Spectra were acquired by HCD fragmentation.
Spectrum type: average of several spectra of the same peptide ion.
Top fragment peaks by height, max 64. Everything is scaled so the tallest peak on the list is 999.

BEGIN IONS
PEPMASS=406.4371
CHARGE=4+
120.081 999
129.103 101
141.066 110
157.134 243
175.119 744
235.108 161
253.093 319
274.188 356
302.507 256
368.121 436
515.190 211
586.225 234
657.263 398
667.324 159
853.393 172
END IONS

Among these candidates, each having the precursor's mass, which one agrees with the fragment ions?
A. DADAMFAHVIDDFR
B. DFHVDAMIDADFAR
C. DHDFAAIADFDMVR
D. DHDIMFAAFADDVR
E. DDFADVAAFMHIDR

DHDFAAIADFDMVR, option C.

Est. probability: 99%
Fragment ions:
175.119	y1
274.188	y2
667.324	y5
853.393	y7
253.093	b2
368.121	b3
515.190	b4
586.225	b5
657.263	b6
120.081	F immonium